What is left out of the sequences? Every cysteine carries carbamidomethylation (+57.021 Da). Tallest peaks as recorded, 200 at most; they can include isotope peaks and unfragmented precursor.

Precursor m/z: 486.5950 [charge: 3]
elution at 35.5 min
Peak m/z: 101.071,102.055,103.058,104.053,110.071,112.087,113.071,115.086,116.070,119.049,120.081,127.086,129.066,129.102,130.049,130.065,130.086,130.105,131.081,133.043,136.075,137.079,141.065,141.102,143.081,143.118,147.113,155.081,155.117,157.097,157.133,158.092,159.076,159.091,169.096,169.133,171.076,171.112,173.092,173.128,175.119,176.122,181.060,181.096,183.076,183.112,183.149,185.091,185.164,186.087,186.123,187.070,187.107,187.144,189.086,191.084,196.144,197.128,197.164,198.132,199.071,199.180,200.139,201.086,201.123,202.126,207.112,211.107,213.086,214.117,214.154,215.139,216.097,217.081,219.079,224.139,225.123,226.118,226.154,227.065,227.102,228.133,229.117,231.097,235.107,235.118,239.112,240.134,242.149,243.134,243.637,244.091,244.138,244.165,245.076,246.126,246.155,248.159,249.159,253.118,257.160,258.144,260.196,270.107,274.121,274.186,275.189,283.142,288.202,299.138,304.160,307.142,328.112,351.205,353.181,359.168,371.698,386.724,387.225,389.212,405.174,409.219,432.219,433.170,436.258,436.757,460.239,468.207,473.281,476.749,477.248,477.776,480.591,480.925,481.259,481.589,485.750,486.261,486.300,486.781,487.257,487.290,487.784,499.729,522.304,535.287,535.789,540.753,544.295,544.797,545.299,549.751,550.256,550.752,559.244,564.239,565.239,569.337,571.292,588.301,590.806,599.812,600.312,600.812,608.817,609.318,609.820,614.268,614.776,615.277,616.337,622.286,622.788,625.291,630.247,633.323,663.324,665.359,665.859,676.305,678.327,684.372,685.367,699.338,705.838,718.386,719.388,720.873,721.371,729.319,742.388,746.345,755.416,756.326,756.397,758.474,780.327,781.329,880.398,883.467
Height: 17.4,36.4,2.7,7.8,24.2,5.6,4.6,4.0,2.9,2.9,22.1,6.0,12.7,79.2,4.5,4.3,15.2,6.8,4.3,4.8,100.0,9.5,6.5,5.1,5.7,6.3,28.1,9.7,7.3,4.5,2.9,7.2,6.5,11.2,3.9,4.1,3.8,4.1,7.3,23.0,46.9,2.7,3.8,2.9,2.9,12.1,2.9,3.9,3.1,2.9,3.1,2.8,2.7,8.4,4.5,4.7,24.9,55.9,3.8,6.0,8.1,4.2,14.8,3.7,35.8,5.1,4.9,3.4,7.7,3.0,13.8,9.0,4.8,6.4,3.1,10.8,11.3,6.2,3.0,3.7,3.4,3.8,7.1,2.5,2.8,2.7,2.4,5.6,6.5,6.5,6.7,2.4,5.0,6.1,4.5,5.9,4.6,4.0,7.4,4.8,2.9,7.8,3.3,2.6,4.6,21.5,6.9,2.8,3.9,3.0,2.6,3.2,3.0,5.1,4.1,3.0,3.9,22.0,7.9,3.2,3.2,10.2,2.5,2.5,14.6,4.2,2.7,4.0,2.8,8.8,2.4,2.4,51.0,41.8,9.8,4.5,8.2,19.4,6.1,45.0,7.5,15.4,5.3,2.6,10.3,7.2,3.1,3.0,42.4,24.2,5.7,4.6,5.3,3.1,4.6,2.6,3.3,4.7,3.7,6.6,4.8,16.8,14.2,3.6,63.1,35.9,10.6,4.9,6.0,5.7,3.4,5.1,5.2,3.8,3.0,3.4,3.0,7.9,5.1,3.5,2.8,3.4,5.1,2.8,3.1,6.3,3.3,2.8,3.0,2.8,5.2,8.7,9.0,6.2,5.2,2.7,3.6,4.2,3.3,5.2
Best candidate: QLEDTVALRQER
Assignment confidence: confident
Chemical formula: C60H104N20O22 | Mass error: -0.2 ppm | Bond coverage: 9 of 11 | Protein: Serine/threonine-protein kinase MRCK beta (CDC42BPB, Q9Y5S2) | Order taken from the database: D4-T5, L8-R9
Fragment matches: y1 = 175.119, y2 = 304.160, y3 = 432.219, y5^2 = 351.205, y6^2 = 386.724, y7^2 = 436.258, y9^2 = 544.295, y10^2 = 608.817, y11^2 = 665.359, b2 = 242.149, y1-NH3 = 158.092, y4-NH3 = 571.292, y5-NH3 = 684.372, y6-NH3 = 755.416, y8-H2O^2 = 477.776, y9-H2O^2 = 535.287, y10-H2O^2 = 599.812, b2-H2O = 224.139, b2-NH3 = 225.123, b3-H2O = 353.181, b4-H2O = 468.207, b11-H2O^2 = 633.323, a1 = 101.071, a2 = 214.154, p-H2O^3 = 480.591, imm. E = 102.055, imm. R-NH3 = 112.087, imm. E iso1 = 103.058, y1 iso1 = 176.122, y6^2 iso1 = 387.225, y7^2 iso1 = 436.757, p-H2O^3 iso1 = 480.925, p-H2O^3 iso2 = 481.259, p-H2O^3 iso3 = 481.589, y9-H2O^2 iso1 = 535.789, y9^2 iso1 = 544.797, y9^2 iso2 = 545.299, y10-H2O^2 iso1 = 600.312, y10-H2O^2 iso2 = 600.812, y10^2 iso1 = 609.318, y10^2 iso2 = 609.820, y11^2 iso1 = 665.859

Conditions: Material from Homo sapiens was analysed. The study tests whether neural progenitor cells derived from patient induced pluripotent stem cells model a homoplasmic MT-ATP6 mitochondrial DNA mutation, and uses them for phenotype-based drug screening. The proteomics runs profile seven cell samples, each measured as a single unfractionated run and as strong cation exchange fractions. Sample conditions: method: strong cation exchange fractionation; extract: strong cation exchange peptide fraction; fraction: SCX fraction 5. Digested with trypsin. Fragmentation method: HCD.